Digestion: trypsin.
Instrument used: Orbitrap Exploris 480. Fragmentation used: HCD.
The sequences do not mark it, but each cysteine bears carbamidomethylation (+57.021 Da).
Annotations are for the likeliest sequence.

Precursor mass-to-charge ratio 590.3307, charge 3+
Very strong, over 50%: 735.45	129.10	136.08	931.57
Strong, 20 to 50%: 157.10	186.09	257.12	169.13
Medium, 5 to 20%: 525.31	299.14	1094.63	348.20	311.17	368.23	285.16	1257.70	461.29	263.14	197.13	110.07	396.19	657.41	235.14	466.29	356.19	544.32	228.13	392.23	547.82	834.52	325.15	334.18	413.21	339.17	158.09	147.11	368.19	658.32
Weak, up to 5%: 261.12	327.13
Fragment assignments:
ion	m/z
y6	735.45
a2	129.10
imm. Y	136.08
y8	931.57
b2	157.10
internal-AN	186.09
internal-ANA	257.12
internal-PV-CO	169.13
y4	525.31
internal-YY-CO	299.14
y9	1094.63
internal-PLH	348.20
y6++	368.23
internal-VAN	285.16
y10	1257.70
internal-PLHL	461.29
internal-VY	263.14
internal-PV	197.13
imm. H	110.07
b5-NH3	396.19
internal-PVPLHL	657.41
internal-VY-CO	235.14
y8++	466.29
internal-VANA	356.19
internal-PVPLH	544.32
b3	228.13
y9++	547.82
y7	834.52
b4-NH3	325.15
internal-AVY	334.18
b5	413.21
internal-AN-CO	158.09
y1	147.11
b7-NH3	658.32
internal-YP	261.12
internal-YY	327.13
Sequence: GVANAVYYPVPLHLQK, 99%
Calculated mass: 1767.9672 Da; Matched intensity: 96%; Cleavages seen: 10 of 15; Neutral mass: 1767.970 Da; Order taken from the database: G1-V2, N4-A5, P11-L12, H13-Q15